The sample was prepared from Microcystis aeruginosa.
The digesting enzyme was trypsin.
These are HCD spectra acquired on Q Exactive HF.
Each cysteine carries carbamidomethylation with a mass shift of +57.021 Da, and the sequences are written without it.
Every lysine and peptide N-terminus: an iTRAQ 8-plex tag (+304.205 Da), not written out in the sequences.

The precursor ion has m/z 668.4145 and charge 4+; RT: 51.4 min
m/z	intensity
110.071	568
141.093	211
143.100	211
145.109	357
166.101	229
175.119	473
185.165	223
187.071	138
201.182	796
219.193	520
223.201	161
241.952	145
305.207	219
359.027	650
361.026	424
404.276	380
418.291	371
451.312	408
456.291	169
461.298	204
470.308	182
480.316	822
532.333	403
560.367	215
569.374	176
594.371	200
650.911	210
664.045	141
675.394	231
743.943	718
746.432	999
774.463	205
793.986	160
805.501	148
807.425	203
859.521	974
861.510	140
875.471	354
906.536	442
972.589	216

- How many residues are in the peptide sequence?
  20 amino acid residues.

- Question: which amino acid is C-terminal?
  Arginine, R.

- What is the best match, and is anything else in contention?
  - VGVADLILVGEIIDGKPVVR - 99%

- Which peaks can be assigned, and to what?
  * 746.432 = b5
* 859.521 = b6
* 480.316 = y6++
* 743.943 = y11++
* 175.119 = y1
* 404.276 = b1
* 972.589 = b7
* 560.367 = b3
* 650.911 = y9++
* 461.298 = b2
* 594.371 = y8++
* 470.308 = y4

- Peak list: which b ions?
  b1, b2, b3, b5, b6 and b7.

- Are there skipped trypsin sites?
  Missed cleavages: none.

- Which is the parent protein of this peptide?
  Ribose-5-phosphate isomerase A (rpiA, B0JM55), residues 214 to 233.

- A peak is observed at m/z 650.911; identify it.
  It is y9++ at m/z 650.911: the last 9 residues (IIDGKPVVR), charge 2+.